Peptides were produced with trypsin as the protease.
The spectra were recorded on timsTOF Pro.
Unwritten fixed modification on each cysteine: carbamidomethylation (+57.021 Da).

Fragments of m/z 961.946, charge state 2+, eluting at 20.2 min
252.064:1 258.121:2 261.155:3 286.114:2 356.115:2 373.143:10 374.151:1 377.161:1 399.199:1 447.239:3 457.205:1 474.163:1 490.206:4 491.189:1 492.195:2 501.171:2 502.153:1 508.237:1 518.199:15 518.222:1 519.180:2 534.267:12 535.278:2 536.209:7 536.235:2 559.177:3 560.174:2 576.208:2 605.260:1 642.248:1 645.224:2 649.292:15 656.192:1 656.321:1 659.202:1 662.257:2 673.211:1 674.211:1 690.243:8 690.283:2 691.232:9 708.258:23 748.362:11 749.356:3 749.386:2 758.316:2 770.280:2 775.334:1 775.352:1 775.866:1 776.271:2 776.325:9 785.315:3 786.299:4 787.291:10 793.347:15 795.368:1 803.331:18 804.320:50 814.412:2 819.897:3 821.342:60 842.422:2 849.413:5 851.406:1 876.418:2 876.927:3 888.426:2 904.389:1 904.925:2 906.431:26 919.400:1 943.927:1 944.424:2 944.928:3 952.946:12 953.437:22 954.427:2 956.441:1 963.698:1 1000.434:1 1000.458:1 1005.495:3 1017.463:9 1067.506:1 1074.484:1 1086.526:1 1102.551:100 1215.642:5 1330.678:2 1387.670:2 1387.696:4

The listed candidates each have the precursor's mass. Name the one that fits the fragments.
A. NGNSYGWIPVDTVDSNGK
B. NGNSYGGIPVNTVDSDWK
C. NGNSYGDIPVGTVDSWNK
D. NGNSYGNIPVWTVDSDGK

The answer is C, NGNSYGDIPVGTVDSWNK. Compare the matched b and y ions: 8 for A, 9 for B, 22 for C and 8 for D.

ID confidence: 99%
Explained peaks:
1102.55 y10
821.34 b8
804.32 b8-NH3
906.43 y8
708.26 b7
953.44 precursor-NH3²⁺
803.33 b8-H2O
793.35 a8
649.29 y5
518.20 b5-H2O
534.27 y4
952.95 precursor-H2O²⁺
748.36 y6
373.14 b4
691.23 b7-NH3
1017.46 b10
690.24 b7-H2O
536.21 b5
1215.64 y11
849.41 y7
1387.70 y13
1005.50 y9
261.16 y2
876.93 y16²⁺ iso1
447.24 y3
286.11 b3
258.12 a3
576.21 b6-NH3
888.43 y8-H2O
356.12 b4-NH3
1330.68 y12
519.18 b5-NH3
904.93 y17²⁺
876.42 y16²⁺
1000.43 b10-NH3
1074.48 b11
775.87 y14²⁺